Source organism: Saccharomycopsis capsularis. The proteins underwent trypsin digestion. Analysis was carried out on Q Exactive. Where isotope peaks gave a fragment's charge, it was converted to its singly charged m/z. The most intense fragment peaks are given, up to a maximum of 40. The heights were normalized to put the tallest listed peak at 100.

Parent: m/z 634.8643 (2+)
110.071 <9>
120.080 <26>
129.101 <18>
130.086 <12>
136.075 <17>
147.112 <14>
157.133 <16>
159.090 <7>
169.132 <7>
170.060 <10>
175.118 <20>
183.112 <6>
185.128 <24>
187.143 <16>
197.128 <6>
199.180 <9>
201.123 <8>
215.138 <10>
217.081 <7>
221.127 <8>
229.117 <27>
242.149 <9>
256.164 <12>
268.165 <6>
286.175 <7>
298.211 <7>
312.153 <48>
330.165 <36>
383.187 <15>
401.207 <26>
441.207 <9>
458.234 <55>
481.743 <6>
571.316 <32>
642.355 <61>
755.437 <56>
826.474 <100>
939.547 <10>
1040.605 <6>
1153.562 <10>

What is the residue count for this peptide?
Residues: 12.

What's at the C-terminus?
Residue: arginine (R).

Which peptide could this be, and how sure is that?
LDTIAIALGPER (99%)

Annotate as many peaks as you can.
int IA-CO (157.133), y1 (175.118), int IA (185.128), int TI-CO (187.143), int TI-H2O (197.128), a2 (201.123), int TI (215.138), int DT (217.081), b2 (229.117), int ALG (242.149), int AIA (256.164), int LGP (268.165), int TIA (286.175), int IAI (298.211), b3-H2O (312.153), b3 (330.165), y4-NH3 (441.207), y4 (458.234), y5 (571.316), y6 (642.355), y7 (755.437), y8 (826.474), y10 (1040.605)

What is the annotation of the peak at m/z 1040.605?
The signal at m/z 1040.605 is annotated y10: the last 10 residues (TIAIALGPER), charge 1+.

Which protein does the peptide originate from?
Protein phosphatase 2A structural subunit (DASC09_000240, A0AAV5QED0, Saccharomycopsis crataegensis), residues 45 to 56.

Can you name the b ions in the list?
b2 and b3.